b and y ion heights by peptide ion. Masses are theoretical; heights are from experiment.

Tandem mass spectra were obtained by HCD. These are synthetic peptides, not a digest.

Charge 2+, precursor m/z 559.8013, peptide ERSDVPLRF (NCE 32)
MZ=166.086, ab=12, ann=y1
MZ=286.151, ab=12, ann=b2
MZ=322.187, ab=3, ann=y2
MZ=342.669, ab=9, ann=b6 2+
MZ=435.271, ab=6, ann=y3
MZ=477.262, ab=62, ann=b8 2+
MZ=488.210, ab=100, ann=b4
MZ=495.280, ab=94, ann=y8 2+
MZ=532.324, ab=56, ann=y4
MZ=587.278, ab=53, ann=b5
MZ=631.393, ab=81, ann=y5
MZ=746.420, ab=12, ann=y6
MZ=797.415, ab=22, ann=b7
MZ=833.452, ab=34, ann=y7

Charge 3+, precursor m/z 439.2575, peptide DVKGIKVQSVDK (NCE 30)
MZ=215.103, ab=19, ann=b2
MZ=288.653, ab=4, ann=y5 2+
MZ=321.203, ab=4, ann=b6 2+
MZ=338.187, ab=5, ann=y6 2+
MZ=343.198, ab=13, ann=b3
MZ=370.737, ab=24, ann=b7 2+
MZ=400.219, ab=31, ann=b4
MZ=402.235, ab=19, ann=y7 2+
MZ=458.777, ab=3, ann=y8 2+
MZ=487.287, ab=55, ann=y9 2+
MZ=513.303, ab=42, ann=b5
MZ=527.816, ab=2, ann=b10 2+
MZ=551.335, ab=80, ann=y10 2+
MZ=576.299, ab=100, ann=y5
MZ=600.869, ab=3, ann=y11 2+
MZ=641.398, ab=24, ann=b6
MZ=675.367, ab=30, ann=y6
MZ=740.466, ab=3, ann=b7
MZ=803.462, ab=7, ann=y7
MZ=973.568, ab=5, ann=y9

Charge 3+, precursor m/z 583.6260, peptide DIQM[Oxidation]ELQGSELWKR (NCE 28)
MZ=175.119, ab=8, ann=y1
MZ=229.118, ab=32, ann=b2
MZ=301.692, ab=2, ann=y4 2+
MZ=303.214, ab=5, ann=y2
MZ=357.177, ab=12, ann=b3
MZ=366.214, ab=1, ann=y5 2+
MZ=409.730, ab=2, ann=y6 2+
MZ=438.240, ab=22, ann=y7 2+
MZ=489.293, ab=9, ann=y3
MZ=502.270, ab=35, ann=y8 2+
MZ=504.212, ab=5, ann=b4
MZ=558.812, ab=27, ann=y9 2+
MZ=602.377, ab=7, ann=y4
MZ=623.333, ab=38, ann=y10 2+
MZ=633.255, ab=4, ann=b5
MZ=696.851, ab=89, ann=y11 2+
MZ=731.420, ab=5, ann=y5
MZ=746.339, ab=2, ann=b6
MZ=760.880, ab=100, ann=y12 2+
MZ=818.452, ab=3, ann=y6
MZ=875.473, ab=22, ann=y7
MZ=1003.532, ab=11, ann=y8
MZ=1116.616, ab=5, ann=y9
MZ=1245.659, ab=3, ann=y10

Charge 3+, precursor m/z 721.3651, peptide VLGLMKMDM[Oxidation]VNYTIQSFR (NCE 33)
MZ=175.119, ab=45, ann=y1
MZ=213.160, ab=54, ann=b2
MZ=270.181, ab=27, ann=b3
MZ=322.187, ab=11, ann=y2
MZ=383.265, ab=10, ann=b4
MZ=409.219, ab=32, ann=y3
MZ=537.278, ab=58, ann=y4
MZ=650.362, ab=56, ann=y5
MZ=695.327, ab=6, ann=y11 2+
MZ=706.343, ab=8, ann=b12 2+
MZ=751.410, ab=100, ann=y6
MZ=888.468, ab=10, ann=b8
MZ=890.415, ab=44, ann=y14 2+
MZ=914.473, ab=58, ann=y7
MZ=975.468, ab=30, ann=y16 2+
MZ=1028.516, ab=67, ann=y8
MZ=1035.504, ab=25, ann=b9
MZ=1127.584, ab=17, ann=y9
MZ=1134.572, ab=8, ann=b10
MZ=1248.615, ab=7, ann=b11
MZ=1389.647, ab=12, ann=y11

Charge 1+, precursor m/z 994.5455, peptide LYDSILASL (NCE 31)
MZ=219.134, ab=16, ann=y2
MZ=277.155, ab=51, ann=b2
MZ=290.171, ab=7, ann=y3
MZ=392.182, ab=72, ann=b3
MZ=403.255, ab=4, ann=y4
MZ=479.214, ab=100, ann=b4
MZ=592.298, ab=47, ann=b5
MZ=705.382, ab=9, ann=b6
MZ=776.419, ab=7, ann=b7

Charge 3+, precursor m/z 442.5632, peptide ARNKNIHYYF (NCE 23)
MZ=166.086, ab=47, ann=y1
MZ=292.667, ab=1, ann=b5 2+
MZ=329.150, ab=10, ann=y2
MZ=349.209, ab=1, ann=b6 2+
MZ=417.738, ab=26, ann=b7 2+
MZ=470.283, ab=3, ann=b4
MZ=492.213, ab=2, ann=y3
MZ=499.270, ab=72, ann=b8 2+
MZ=580.802, ab=100, ann=b9 2+
MZ=629.272, ab=1, ann=y4

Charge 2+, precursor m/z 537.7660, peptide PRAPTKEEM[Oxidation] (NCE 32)
MZ=166.053, ab=98, ann=y1
MZ=254.161, ab=39, ann=b2
MZ=295.096, ab=20, ann=y2
MZ=325.198, ab=17, ann=b3
MZ=326.200, ab=10, ann=b6 2+
MZ=390.722, ab=47, ann=b7 2+
MZ=422.251, ab=3, ann=b4
MZ=424.138, ab=5, ann=y3
MZ=455.243, ab=100, ann=b8 2+
MZ=489.240, ab=6, ann=y8 2+
MZ=523.299, ab=43, ann=b5
MZ=552.233, ab=9, ann=y4
MZ=651.394, ab=84, ann=b6
MZ=750.334, ab=12, ann=y6
MZ=780.436, ab=60, ann=b7
MZ=821.371, ab=15, ann=y7
MZ=909.479, ab=44, ann=b8

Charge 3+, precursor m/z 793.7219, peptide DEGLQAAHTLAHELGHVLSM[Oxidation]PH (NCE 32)
MZ=156.077, ab=77, ann=y1
MZ=245.077, ab=33, ann=b2
MZ=253.130, ab=95, ann=y2
MZ=302.098, ab=100, ann=b3
MZ=400.165, ab=5, ann=y3
MZ=415.182, ab=19, ann=b4
MZ=418.708, ab=11, ann=y7 2+
MZ=447.219, ab=7, ann=y8 2+
MZ=487.197, ab=13, ann=y4
MZ=503.761, ab=6, ann=y9 2+
MZ=543.241, ab=8, ann=b5
MZ=554.275, ab=5, ann=b11 2+
MZ=600.281, ab=24, ann=y5
MZ=614.278, ab=12, ann=b6
MZ=622.805, ab=10, ann=b12 2+
MZ=672.330, ab=8, ann=y12 2+
MZ=687.326, ab=18, ann=b13 2+
MZ=699.349, ab=15, ann=y6
MZ=743.868, ab=6, ann=b14 2+
MZ=772.379, ab=32, ann=b15 2+
MZ=779.396, ab=15, ann=y14 2+
MZ=836.408, ab=7, ann=y7
MZ=840.908, ab=14, ann=b16 2+
MZ=847.925, ab=18, ann=y15 2+
MZ=883.444, ab=16, ann=y16 2+
MZ=890.442, ab=10, ann=b17 2+
MZ=893.430, ab=13, ann=y8
MZ=918.962, ab=19, ann=y17 2+
MZ=946.984, ab=6, ann=b18 2+
MZ=982.992, ab=10, ann=y18 2+
MZ=1006.514, ab=10, ann=y9
MZ=1107.543, ab=9, ann=b11